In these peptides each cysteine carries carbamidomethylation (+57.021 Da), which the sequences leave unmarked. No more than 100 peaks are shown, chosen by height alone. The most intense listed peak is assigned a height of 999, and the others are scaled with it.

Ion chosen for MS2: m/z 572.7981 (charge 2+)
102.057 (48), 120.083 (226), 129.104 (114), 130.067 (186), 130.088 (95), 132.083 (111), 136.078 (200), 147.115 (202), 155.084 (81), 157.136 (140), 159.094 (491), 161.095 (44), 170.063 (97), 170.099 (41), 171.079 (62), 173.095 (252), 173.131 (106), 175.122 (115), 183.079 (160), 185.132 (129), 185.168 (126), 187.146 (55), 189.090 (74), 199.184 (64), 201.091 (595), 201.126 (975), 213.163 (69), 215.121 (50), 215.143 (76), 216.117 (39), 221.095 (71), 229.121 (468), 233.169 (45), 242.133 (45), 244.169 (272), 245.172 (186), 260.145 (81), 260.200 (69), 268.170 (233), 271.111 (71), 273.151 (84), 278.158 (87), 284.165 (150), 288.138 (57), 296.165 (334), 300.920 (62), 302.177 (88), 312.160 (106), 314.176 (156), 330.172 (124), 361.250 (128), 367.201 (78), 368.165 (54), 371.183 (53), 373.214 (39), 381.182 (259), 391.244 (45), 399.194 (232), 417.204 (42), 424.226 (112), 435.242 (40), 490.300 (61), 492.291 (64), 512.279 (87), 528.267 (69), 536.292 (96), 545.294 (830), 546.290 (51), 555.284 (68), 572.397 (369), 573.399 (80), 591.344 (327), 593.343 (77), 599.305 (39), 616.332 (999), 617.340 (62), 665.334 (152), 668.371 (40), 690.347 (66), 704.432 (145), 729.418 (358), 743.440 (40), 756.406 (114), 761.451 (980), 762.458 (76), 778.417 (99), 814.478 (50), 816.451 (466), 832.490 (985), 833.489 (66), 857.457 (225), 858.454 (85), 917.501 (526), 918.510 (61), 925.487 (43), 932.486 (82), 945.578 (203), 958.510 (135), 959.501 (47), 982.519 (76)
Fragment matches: 159.094 (W immonium), 857.457 (y(7)), 147.115 (y(1)), 136.078 (Y immonium), 958.510 (y(8)), 129.104 (y(1)-H2O), 756.406 (y(6)), 130.088 (y(1)-NH3), 278.158 (y(2)), 858.454 (y(7) isotope), 260.145 (a(2)), 593.343 (y(5)), 492.291 (y(4)), 288.138 (b(2)), 391.244 (y(3))
Peptide: WTTYTTLMK (90%)
Modifications: none; Elemental formula: C53H81N11O15S; Bonds covered: 8 of 8; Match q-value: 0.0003; Taxon: Brochothrix thermosphacta; Neutral mass: 1143.582 Da; Stretches of unproven order: none
Probably co-isolated: YGFIETPYR (2+), giving 175.122 (y(1)), 221.095 (b(2)), 368.165 (b(3)), 435.242 (y(3)), 536.292 (y(4)), 665.334 (y(5)), 778.417 (y(6)), 925.487 (y(7)), 982.519 (y(8))

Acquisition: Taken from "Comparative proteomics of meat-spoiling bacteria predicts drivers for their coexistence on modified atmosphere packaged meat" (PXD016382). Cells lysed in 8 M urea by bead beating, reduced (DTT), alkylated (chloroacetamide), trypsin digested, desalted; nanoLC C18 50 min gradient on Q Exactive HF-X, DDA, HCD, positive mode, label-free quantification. Conditions of this sample: material: bacterial cells; medium: meat simulation medium; time: exponential growth phase. The sample was digested using trypsin. How were the spectra acquired? On Q Exactive HF-X, using HCD.